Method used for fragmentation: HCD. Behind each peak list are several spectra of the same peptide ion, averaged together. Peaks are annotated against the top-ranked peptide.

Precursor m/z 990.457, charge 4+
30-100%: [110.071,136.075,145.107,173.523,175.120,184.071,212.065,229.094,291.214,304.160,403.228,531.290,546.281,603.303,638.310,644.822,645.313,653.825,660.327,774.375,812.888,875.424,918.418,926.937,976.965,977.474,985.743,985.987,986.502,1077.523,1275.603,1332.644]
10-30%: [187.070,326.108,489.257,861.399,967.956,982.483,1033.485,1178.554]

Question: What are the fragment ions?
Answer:
145.11: tag ion
175.12: y1
187.07: internal GE
229.09: internal NN
304.16: y2
403.23: y3
489.26: b6++
531.29: y4
546.28: b7++
603.30: b8++
638.31: y11++
644.82: b9-H2O++
645.31: b9-NH3++
653.83: b9++
660.33: y5
774.38: y6
812.89: b12++
861.40: b13-NH3++
875.42: y7
918.42: b14-NH3++
926.94: b14++
967.96: b15-NH3++
1033.49: b16++
1077.52: y9
1178.55: y10
1275.60: y11
1332.64: y12

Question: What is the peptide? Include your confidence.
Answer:
1) (itraq4)-K(itraq4)SMNNNNNTFGNNNVNNSSSGEGPTTTTNEQVER: confident

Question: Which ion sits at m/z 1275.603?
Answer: That peak, m/z 1275.603, is y11: the last 11 residues (PTTTTNEQVER), charge 1+.

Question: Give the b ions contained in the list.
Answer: b6, b7, b8, b9, b12, b14 and b16.